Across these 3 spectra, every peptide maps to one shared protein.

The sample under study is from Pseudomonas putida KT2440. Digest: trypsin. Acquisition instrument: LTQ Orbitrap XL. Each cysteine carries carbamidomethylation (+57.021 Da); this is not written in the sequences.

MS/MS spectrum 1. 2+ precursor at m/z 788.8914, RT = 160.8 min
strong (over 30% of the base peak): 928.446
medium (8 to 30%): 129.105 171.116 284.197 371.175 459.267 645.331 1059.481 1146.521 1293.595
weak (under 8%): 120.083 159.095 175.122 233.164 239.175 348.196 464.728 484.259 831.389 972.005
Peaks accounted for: 175.12 y1 +R, 459.27 y4 +GVQ, 645.33 y6 +AD, 831.39 y8 +AD, 928.45 y9 +P, 464.73 y9^2+, 1059.48 y10 +M, 1146.52 y11 +S, 1293.60 y12 +F, 171.12 b2 +VA, 284.20 b3 +L, 120.08 imm(F)
Hits: {"VALFSMPADADGVQR": 0.99}

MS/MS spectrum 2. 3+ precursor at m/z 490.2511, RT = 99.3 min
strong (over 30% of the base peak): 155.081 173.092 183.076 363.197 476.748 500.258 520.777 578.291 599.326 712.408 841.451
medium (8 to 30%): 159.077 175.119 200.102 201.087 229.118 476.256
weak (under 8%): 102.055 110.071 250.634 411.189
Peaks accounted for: 175.12 y1 +R, 363.20 y3 +ST, 500.26 y4 +H, 250.63 y4^2+, 599.33 y5 +V, 712.41 y6 +L, 841.45 y7 +E, 520.78 y9^2+ +AQ, 578.29 y10^2+ +D, 201.09 b2 +EA, 476.26 y8-H2O^2+, 476.75 y8-NH3^2+, 183.08 b2-H2O, 411.19 b4-H2O, 102.06 a1, 173.09 a2, 200.10 AQ internal, 229.12 LD internal, 110.07 imm(H)
Hits: {"EALDAQELVHSTR": 0.99}

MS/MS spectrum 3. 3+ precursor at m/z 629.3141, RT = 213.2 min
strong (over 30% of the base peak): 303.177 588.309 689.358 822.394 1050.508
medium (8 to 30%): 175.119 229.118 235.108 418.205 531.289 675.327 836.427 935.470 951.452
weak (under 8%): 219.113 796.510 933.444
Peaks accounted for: 175.12 y1 +R, 303.18 y2 +Q, 418.21 y3 +D, 531.29 y4 +L, 588.31 y5 +G, 689.36 y6 +T, 836.43 y7 +F, 951.45 y8 +D, 675.33 b6, 822.39 b7 +F, 1050.51 b9 +LD, 933.44 y8-H2O, 229.12 LD internal
Hits: {"KPMNFGFLDFTGLDQR": 0.99}

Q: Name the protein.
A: Aminoglycoside phosphotransferase domain-containing protein (PP_4684, Q88DY4).

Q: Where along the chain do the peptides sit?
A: KPMNFGFLDFTGLDQR (44-59), VALFSMPADADGVQR (299-313), EALDAQELVHSTR (485-497).

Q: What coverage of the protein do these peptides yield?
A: 44 of its 520 residues (8%).